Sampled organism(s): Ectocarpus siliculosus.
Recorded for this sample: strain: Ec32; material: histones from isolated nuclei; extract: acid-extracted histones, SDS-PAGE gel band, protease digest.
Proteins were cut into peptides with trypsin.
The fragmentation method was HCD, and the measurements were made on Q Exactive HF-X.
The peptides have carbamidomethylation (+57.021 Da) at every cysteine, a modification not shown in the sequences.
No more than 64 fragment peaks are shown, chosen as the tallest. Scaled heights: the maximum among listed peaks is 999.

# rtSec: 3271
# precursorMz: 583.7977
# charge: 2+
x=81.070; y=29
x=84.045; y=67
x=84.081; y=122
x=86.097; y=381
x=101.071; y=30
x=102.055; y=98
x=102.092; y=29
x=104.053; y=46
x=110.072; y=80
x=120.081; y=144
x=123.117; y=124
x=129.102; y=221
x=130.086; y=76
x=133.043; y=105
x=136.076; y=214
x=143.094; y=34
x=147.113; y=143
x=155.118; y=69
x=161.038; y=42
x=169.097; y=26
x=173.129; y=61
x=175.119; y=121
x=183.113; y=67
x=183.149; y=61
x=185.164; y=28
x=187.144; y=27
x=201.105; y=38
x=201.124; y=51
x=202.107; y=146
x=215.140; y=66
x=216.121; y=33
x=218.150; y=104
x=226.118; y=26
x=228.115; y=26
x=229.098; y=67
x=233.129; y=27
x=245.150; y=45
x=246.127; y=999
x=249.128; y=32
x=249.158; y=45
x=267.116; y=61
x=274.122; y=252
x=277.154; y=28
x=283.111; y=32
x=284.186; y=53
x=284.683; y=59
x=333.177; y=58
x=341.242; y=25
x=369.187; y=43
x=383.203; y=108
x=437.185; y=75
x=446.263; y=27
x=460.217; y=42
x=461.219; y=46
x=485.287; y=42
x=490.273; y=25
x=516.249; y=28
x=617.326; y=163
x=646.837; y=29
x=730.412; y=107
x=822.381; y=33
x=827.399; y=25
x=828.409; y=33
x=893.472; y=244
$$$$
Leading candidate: CIYLGNLDAK - 99%
Elemental formula: C51H83N13O16S
Precursor mass error: +0.6 ppm
Matched intensity: 59%
Cleavages seen: 7 of 9
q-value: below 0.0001
From protein: GDP-mannose 4,6-dehydratase (Esi_0009_0070, D8LTN7)
Species: Ectocarpus siliculosus
Precursor neutral mass: 1165.581 Da
Order not shown by the fragments: C1-I2, G5-N6
Peak assignments: y1 +K 147.11, y2 +A 218.15, y3 +D 333.18, y4 +L 446.26, y6 +GN 617.33, y7 +L 730.41, y8 +Y 893.47, b2 +CI 274.12, b3 +Y 437.19, y1-H2O 129.10, y1-NH3 130.09, y2-NH3 201.12, a1 133.04, a2 246.13, int. IY-CO 249.16, int. IY 277.15, K-NH3 immonium 84.08, L/I immonium 86.10, Y immonium 136.08